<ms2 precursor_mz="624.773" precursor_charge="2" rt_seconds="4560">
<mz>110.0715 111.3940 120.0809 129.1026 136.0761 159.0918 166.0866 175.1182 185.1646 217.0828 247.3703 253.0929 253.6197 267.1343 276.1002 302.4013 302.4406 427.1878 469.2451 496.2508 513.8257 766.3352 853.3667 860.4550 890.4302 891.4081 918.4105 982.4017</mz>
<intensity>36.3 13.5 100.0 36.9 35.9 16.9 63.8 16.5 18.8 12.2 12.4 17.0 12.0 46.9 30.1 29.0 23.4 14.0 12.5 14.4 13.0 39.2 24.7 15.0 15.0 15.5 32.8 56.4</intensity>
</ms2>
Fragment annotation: 166.0866 y1 | 267.1343 y2 | 766.3352 b5 | 853.3667 b6 | 427.1878 b6^2 | 982.4017 b7 | 918.4105 b7-CH4SO | 217.0828 internal-SE | 120.0809 immonium F | 159.0918 immonium W
Putative peptide: M[Oxidation]REWFSETF (confidence 0.70); else MREW[Oxidation]FSETF (confidence 0.25)
Taxon: Homo sapiens
Neutral mass: 1247.531 Da

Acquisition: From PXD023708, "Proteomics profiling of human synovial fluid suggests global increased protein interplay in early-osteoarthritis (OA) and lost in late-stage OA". The sample was prepared from Homo sapiens. The sample: material: synovial fluid; clinical group: knee osteoarthritis. Digestion was done with trypsin. Instrument used: Q Exactive HF-X. Fragmentation used: HCD.